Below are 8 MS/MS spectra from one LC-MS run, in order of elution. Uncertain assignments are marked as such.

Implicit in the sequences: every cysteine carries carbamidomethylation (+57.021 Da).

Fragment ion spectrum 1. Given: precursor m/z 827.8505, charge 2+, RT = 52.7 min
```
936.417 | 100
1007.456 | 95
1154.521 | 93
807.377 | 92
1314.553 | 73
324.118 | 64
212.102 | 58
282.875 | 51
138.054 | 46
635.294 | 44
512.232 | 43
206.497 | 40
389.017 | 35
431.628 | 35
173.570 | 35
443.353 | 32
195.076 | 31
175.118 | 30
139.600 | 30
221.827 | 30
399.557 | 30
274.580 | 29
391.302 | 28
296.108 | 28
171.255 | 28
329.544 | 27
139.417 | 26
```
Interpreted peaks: 175.12 y1; 807.38 y6; 936.42 y7
Candidates:
* TEEEVMEICETER: 0.55

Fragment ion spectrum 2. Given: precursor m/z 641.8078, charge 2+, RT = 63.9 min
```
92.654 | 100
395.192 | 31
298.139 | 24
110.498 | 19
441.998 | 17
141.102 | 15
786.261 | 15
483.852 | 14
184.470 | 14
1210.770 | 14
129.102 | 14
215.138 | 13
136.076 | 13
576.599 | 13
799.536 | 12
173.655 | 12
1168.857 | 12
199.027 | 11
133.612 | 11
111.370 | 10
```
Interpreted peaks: -
Candidates: unidentified

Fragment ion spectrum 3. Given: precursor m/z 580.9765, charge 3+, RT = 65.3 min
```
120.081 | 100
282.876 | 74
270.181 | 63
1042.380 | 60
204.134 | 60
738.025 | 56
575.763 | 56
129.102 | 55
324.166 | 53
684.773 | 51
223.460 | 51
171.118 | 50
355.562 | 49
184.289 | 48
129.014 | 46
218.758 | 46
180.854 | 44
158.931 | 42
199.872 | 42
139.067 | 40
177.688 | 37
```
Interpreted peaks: -
Candidates: no reliable match

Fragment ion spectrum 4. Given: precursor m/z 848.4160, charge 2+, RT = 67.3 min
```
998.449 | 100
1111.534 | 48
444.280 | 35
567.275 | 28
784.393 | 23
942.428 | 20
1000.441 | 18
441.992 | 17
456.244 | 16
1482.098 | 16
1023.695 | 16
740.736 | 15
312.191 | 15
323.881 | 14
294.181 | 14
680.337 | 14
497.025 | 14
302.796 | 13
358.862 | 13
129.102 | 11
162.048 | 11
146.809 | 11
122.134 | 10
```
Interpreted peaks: -
Candidates: not identified

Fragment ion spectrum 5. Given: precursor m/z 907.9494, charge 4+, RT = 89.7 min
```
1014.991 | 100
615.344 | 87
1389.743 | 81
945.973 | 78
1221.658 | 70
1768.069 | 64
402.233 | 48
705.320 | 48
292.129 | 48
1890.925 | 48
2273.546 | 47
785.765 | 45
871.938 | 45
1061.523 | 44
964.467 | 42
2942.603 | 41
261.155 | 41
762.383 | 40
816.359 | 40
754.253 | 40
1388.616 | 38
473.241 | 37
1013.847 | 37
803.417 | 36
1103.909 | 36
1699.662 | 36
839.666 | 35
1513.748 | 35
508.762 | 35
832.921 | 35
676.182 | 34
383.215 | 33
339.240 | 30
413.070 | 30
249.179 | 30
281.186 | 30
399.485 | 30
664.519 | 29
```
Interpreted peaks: -
Candidates: no confident match

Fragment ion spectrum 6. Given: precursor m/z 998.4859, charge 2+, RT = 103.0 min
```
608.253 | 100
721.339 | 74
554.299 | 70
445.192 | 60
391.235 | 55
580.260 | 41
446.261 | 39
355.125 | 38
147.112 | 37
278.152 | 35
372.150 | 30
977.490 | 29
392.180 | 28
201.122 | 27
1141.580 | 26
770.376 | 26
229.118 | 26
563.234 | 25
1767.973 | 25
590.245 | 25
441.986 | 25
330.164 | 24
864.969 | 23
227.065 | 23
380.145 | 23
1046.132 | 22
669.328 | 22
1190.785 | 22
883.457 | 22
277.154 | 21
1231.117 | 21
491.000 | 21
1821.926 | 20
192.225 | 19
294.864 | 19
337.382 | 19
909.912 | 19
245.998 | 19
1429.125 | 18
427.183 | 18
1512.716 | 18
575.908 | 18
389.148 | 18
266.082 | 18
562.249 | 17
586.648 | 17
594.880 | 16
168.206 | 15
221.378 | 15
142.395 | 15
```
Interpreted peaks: -
Candidates: unassigned

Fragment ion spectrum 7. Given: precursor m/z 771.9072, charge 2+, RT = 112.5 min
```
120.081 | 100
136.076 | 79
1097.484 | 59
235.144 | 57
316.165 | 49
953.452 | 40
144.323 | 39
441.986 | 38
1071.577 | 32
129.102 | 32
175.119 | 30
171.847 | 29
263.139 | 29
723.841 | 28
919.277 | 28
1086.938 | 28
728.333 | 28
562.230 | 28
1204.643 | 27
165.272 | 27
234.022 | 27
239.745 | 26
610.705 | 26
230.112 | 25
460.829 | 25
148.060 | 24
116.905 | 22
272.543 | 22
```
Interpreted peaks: -
Candidates: no peptide assigned

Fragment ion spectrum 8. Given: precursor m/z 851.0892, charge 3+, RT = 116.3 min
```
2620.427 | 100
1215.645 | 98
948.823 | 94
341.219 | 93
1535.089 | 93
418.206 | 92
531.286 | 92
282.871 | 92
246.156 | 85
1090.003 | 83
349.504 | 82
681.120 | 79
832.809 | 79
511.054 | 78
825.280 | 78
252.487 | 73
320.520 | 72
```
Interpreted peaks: 418.21 y3; 531.29 y4; 341.22 b3
Candidates:
* VIQVPLAPTVEDAEDADEQLDQR: 0.60

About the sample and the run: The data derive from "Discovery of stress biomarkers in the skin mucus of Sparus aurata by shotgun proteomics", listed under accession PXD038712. Taxonomy: Sparus aurata. Conditions of this sample: material: skin mucus; treatment: hypoxia. Cleavage enzyme: trypsin. For these measurements the instrument was Q Exactive.